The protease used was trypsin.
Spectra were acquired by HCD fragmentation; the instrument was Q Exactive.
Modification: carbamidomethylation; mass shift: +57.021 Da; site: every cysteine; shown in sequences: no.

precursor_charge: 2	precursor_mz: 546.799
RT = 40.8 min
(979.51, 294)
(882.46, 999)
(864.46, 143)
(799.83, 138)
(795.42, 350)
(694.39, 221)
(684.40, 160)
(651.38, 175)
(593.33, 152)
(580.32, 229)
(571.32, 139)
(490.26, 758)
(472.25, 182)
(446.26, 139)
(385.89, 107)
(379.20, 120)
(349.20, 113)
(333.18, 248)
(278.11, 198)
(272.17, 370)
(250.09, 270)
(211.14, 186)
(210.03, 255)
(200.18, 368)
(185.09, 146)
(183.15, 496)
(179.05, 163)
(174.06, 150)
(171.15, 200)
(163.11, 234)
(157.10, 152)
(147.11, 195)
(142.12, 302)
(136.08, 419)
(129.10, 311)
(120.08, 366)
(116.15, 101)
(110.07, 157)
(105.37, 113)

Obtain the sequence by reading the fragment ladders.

The precursor at m/z 546.799 with charge 2+ has a neutral mass of 1091.583 Da.

With water plus a proton (19.018) as the starting point, the y ladder from the C-terminus reads:
y1 147.11: +128.09 = K
y ion 333.18: +186.07 = a gap consistent with W, or A + D, or E + G
y ion 446.26: +113.08 = L/I
y ion 593.33: +147.07 = F
y ion 694.39: +101.06 = T
y ion 795.42: +101.03 = T
y ion 882.46: +87.04 = S
y ion 979.51: +97.05 = P
Last y ion to MH+: 113.08 = L/I

These singly charged ions give only part of the sequence: LPSTTFL<gap 186.07>K. Leu and Ile weigh the same, so both are written L.

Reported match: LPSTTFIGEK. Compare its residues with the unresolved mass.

The gap of 186.07 is GE, calculated 186.064.
Whole peptide: calculated 1091.586 Da, measured 1091.583.

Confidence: 99%
Peak assignments: 882.46 -> y8+, 490.26 -> y9++, 183.15 -> a2+, 120.08 -> Imm-F, 795.42 -> y7+, 129.10 -> y1-H2O+, 979.51 -> y9+, 333.18 -> y3+, 694.39 -> y6+, 147.11 -> y1+, 211.14 -> b2+, 593.33 -> y5+, 157.10 -> internal PS-CO, 185.09 -> internal PS, 864.46 -> y8-H2O+, 446.26 -> y4+